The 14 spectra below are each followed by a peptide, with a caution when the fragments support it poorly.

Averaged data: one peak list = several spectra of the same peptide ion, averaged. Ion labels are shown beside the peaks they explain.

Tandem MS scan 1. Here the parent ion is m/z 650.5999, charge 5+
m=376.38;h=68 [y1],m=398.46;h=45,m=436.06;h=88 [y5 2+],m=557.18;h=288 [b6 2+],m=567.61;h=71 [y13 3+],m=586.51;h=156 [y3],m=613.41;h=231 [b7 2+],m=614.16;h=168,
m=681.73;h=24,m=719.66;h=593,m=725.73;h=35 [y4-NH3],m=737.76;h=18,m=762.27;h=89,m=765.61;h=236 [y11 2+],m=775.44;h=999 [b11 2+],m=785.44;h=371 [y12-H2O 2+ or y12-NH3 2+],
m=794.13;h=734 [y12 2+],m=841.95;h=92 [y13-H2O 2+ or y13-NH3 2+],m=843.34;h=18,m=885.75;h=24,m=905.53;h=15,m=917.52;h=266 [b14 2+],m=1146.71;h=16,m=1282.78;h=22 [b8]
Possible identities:
#1 [TMT6plex]-K[TMT6plex]PLSVELGPGILGNIFDGIQRPLK[TMT6plex] (0.90)

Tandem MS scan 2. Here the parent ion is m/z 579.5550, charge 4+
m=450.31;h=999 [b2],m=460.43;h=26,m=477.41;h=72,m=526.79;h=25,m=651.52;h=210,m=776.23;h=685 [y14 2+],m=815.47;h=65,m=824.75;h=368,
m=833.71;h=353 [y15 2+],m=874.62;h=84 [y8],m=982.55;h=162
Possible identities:
#1 [TMT6plex]-YGLSDDTVDFVGHALALHR (0.60)

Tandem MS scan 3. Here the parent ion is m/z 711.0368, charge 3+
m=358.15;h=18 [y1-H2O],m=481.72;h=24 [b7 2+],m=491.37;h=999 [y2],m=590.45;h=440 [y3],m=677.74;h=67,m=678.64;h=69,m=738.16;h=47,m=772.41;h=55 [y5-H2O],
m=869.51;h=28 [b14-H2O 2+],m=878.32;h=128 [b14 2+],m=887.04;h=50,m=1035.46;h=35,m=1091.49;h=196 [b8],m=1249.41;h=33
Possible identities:
#1 [TMT6plex]-NYPTVSAEYSEAVDK[TMT6plex] (0.60)

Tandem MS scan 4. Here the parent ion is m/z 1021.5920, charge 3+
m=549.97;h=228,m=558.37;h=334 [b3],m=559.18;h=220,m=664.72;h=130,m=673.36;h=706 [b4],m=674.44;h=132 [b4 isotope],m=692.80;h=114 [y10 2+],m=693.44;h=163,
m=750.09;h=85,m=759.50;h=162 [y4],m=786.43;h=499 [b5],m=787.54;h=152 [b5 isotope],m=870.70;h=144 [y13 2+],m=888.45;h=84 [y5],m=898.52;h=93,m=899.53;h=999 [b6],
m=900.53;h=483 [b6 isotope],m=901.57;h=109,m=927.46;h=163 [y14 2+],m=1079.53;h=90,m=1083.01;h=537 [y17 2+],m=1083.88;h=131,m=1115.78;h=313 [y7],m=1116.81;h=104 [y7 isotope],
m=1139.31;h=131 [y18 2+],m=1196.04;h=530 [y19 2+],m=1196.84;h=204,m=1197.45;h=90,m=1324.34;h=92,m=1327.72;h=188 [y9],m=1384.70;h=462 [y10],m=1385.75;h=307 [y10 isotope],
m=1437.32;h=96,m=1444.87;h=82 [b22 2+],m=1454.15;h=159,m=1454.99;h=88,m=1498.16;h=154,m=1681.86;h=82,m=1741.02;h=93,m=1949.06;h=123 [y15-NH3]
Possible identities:
#1 [TMT6plex]-SLQDLLPTIINQLGPDNLENLK[TMT6plex]R (0.99)

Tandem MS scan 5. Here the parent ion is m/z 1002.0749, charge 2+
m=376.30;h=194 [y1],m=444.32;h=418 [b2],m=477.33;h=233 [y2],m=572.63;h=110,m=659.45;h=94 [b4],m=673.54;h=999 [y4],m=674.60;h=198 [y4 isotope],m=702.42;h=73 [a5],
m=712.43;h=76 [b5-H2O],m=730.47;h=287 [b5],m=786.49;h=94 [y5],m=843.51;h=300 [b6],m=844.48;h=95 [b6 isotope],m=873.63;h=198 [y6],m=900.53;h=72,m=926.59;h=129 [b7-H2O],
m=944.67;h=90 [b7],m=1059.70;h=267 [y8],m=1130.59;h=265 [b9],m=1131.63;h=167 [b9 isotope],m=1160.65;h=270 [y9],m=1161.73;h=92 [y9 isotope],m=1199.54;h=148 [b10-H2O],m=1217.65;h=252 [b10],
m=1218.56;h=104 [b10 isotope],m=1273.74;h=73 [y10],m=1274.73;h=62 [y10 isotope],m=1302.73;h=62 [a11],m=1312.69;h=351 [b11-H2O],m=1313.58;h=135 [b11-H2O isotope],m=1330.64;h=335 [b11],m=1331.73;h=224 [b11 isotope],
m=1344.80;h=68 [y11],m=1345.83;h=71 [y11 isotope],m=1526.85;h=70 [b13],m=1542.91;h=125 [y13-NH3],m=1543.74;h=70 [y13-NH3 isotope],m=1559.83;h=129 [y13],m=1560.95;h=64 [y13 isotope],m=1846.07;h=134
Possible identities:
#1 [TMT6plex]-VDQSALTGESLPVTK[TMT6plex] (0.99)

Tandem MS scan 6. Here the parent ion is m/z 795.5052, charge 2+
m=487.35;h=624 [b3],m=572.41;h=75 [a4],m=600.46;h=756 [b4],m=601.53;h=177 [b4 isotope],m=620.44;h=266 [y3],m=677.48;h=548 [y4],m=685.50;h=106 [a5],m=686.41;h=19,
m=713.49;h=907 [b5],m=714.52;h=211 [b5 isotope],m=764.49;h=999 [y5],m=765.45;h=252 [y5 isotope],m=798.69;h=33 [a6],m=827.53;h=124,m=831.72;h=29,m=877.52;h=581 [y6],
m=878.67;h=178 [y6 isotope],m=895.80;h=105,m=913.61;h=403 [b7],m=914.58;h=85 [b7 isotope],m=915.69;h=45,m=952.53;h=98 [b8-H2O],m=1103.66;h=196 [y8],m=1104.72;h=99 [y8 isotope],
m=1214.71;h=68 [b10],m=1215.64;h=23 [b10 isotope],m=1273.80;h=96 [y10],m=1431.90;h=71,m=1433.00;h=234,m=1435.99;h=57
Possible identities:
#1 [TMT6plex]-SGLLLISGPFK[TMT6plex] (0.99)

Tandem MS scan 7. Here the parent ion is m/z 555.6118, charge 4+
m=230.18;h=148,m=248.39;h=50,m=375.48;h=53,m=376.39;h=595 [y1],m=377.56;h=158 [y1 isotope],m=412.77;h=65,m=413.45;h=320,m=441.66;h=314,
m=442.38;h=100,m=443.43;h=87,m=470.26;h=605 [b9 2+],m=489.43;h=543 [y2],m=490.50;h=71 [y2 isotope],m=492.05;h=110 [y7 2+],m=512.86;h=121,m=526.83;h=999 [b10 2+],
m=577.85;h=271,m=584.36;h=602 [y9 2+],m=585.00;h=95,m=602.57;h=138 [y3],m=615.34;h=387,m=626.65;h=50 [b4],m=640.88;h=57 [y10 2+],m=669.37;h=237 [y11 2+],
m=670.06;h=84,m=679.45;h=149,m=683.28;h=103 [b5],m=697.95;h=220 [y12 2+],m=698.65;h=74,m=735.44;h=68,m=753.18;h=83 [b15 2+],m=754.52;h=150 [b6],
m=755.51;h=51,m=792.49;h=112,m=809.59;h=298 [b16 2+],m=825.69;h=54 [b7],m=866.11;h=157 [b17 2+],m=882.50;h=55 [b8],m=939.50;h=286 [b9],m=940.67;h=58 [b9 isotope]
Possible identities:
#1 [TMT6plex]-VALLGAAGGIGQPLGLLIK[TMT6plex] (0.99)

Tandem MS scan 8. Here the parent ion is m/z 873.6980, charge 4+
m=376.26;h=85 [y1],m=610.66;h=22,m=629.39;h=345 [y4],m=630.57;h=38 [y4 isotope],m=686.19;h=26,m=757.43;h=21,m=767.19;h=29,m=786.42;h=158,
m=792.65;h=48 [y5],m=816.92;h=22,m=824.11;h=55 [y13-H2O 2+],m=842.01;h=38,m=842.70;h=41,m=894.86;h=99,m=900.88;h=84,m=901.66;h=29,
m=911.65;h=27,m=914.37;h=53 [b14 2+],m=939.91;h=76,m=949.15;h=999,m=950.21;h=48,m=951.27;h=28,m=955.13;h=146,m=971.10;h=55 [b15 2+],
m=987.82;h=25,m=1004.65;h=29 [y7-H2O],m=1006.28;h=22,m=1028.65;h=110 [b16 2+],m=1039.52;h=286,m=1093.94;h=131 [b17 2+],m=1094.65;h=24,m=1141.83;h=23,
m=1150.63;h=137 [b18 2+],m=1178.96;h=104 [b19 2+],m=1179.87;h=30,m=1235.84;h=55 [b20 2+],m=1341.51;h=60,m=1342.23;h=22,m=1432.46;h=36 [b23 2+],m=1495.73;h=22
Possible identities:
#1 [TMT6plex]-NNAIVC[Carbamidomethyl]NIGHFDNEIDMLGLETYPGVK[TMT6plex] (0.90)

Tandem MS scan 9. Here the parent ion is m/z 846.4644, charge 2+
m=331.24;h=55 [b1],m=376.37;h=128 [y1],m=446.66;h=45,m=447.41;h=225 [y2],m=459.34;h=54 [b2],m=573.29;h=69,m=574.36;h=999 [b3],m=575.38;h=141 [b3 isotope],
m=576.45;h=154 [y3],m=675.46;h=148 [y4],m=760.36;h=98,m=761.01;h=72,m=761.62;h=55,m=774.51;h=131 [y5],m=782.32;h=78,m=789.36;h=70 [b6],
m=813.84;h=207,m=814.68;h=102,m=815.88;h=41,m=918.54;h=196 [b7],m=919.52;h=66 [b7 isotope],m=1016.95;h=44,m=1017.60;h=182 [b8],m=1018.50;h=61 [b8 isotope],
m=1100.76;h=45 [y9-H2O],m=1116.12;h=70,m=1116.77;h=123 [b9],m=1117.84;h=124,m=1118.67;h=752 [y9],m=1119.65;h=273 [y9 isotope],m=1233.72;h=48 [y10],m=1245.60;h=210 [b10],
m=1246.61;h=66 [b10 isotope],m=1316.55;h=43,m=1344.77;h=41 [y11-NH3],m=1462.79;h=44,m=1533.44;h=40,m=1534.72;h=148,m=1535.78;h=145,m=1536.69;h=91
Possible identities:
#1 [TMT6plex]-TQDGGTEVVEAK[TMT6plex] (0.99)

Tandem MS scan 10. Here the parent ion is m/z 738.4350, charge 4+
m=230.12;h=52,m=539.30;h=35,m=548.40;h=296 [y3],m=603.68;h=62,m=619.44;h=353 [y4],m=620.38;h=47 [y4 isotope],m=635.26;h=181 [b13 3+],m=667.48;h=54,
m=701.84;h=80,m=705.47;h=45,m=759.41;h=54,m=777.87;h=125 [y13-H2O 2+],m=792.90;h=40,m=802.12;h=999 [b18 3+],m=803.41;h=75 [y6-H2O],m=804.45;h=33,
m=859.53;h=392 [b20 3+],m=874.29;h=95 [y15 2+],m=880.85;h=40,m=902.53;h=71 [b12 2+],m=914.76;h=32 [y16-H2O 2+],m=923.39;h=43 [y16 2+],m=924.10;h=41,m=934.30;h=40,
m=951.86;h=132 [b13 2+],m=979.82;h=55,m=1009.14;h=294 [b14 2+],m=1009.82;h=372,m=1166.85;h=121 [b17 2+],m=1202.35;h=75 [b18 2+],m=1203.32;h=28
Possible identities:
#1 [TMT6plex]-K[TMT6plex]LEYLVSSRPTAVNLSDAATK[TMT6plex] (0.90)

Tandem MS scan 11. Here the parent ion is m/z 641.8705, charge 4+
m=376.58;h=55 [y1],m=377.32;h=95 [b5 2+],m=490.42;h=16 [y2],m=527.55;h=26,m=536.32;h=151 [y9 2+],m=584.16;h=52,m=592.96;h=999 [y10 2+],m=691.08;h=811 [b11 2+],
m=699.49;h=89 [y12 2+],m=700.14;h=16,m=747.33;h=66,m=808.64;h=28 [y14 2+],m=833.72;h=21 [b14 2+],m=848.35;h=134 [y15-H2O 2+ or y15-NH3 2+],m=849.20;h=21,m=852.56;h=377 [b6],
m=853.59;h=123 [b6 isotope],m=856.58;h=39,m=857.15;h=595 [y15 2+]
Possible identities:
#1 [TMT6plex]-TLVLPVPAFNVIN[Deamidated]GGSHAGNK[TMT6plex] (0.85)
#2 [TMT6plex]-TLVLPVPAFNVINGGSHAGN[Deamidated]K[TMT6plex] (0.05)
These differ only in where the modification sits.

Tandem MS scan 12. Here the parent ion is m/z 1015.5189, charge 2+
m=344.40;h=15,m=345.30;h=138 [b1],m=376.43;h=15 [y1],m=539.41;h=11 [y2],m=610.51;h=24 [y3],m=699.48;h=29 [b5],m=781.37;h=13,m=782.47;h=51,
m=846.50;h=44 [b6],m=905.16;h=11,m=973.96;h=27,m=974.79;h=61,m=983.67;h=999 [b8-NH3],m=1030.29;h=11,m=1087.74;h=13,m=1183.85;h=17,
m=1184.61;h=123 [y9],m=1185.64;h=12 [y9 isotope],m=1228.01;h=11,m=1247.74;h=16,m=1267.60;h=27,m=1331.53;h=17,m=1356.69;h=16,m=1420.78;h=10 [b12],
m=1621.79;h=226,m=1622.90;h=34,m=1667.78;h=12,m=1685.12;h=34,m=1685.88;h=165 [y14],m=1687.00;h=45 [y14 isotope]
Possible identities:
#1 [TMT6plex]-N[Deamidated]GPSLM[Oxidation]PGGSFEAYK[TMT6plex] (0.99)

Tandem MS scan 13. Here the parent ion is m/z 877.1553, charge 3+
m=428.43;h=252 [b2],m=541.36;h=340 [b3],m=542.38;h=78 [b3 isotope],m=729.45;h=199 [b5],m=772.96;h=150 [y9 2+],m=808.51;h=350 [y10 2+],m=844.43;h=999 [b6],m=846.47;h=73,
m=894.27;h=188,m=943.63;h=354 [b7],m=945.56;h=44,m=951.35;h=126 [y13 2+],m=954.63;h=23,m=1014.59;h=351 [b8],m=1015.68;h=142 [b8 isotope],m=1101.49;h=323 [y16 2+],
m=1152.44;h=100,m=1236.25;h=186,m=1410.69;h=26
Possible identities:
#1 [TMT6plex]-VVIGMDVAASEFFGEK[TMT6plex]DK[TMT6plex] (0.90)

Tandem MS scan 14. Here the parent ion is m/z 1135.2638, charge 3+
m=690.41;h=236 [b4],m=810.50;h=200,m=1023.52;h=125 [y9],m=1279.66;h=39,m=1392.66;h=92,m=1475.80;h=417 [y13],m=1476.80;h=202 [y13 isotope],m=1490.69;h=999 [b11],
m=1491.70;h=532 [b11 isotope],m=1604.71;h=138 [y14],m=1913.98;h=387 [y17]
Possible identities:
#1 [TMT6plex]-YAIIC[Carbamidomethyl]QENGLVPIVEPEILVDGPHDIDR (0.60)

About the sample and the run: Species: Zea mays. Ions fragmented via CID. Low-resolution MS/MS; allow 0.5 m/z on fragment masses.